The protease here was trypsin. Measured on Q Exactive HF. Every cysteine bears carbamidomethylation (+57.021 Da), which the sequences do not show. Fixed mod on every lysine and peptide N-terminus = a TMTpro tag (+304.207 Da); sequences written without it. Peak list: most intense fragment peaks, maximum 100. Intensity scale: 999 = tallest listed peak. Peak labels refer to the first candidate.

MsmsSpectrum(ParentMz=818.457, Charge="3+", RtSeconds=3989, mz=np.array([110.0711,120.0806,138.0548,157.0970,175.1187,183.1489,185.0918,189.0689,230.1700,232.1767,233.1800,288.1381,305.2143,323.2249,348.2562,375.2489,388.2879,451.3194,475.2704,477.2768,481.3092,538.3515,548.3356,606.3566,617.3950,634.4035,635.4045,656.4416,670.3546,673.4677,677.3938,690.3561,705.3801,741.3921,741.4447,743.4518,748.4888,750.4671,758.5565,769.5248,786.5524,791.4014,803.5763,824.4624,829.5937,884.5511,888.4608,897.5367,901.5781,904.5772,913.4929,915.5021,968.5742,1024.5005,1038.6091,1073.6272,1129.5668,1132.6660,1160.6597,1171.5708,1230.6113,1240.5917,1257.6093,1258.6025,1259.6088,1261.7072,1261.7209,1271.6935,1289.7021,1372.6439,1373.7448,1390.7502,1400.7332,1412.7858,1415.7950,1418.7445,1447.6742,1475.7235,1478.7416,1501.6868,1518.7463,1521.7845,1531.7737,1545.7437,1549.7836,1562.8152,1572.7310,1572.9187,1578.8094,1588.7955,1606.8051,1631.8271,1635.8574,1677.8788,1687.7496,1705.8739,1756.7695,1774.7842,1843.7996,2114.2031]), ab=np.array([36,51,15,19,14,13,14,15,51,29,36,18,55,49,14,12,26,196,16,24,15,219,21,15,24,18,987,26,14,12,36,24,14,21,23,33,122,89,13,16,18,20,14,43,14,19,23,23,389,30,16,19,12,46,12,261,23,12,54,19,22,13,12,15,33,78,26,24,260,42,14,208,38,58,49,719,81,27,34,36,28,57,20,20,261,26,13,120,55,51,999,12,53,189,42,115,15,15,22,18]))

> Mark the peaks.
{"y1+": 451.3194, "y2+": 538.3515, "y3+": 635.4045, "y4+": 748.4888, "y6+": 904.5772, "b3+": 673.4677, "b4+": 786.5524, "b5+": 901.5781, "b7+": 1073.6272, "b8+": 1160.6597, "b9+": 1289.7021, "b10+": 1418.7445, "b11+": 1549.7836, "b12+": 1606.8051, "b13+": 1705.8739, "y3-H2O+": 617.3950, "y11-NH3+": 1478.7416, "b3-NH3+": 656.4416, "b4-NH3+": 769.5248, "b5-NH3+": 884.5511, "b9-H2O+": 1271.6935, "b10-H2O+": 1400.7332, "b11-H2O+": 1531.7737, "b12-H2O+": 1588.7955, "a4+": 758.5565, "a8+": 1132.6660, "a9+": 1261.7072, "a10+": 1390.7502, "a11+": 1521.7845, "a12+": 1578.8094, "a13+": 1677.8788, "internal GV": 157.0970, "internal PS": 185.0918, "internal MG": 189.0689, "internal MGV": 288.1381, "tag ion": 305.2143}

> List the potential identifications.
#1 RVILDGDSEEMGVIPSK: very high

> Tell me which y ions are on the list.
y1, y2, y3, y4 and y6.